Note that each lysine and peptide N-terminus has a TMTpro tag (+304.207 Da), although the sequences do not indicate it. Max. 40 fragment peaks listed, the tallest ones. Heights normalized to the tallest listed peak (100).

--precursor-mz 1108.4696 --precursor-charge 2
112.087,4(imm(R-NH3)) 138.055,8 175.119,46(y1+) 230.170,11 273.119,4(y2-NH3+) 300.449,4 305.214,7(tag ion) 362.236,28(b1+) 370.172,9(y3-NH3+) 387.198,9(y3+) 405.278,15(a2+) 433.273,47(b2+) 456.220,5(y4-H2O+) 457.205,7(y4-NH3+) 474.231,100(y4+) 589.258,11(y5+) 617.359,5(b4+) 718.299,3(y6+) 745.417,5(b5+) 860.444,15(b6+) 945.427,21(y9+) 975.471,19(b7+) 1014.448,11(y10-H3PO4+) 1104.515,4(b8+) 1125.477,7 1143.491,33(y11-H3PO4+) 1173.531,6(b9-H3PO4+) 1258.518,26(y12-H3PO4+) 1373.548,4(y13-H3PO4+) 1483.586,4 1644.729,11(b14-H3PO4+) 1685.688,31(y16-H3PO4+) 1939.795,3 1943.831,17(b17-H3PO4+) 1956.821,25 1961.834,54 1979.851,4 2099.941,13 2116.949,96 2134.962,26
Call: GAPSQDDES(ph)GGIEDSPDR, probability 99%
Formula: C79[13C]7H136N23[15N]2O41P
Calculated monoisotopic mass: 2214.9239 Da
Precursor mass error: +0.4 ppm
Explained intensity: 66%
Backbone bonds with an ion: 13 of 17
Neutral mass: 2214.925 Da
Residues whose order the peaks leave open: P3-S4, G10-I12, P16-D17

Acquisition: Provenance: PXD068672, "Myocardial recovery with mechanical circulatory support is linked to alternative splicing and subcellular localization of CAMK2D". Taxon: Homo sapiens. Experimental condition: material: left ventricular myocardium. Protease for the digest: trypsin. The mass spectrometer was Q Exactive HF-X. Fragments with a clear isotope pattern were recalculated as singly charged ions.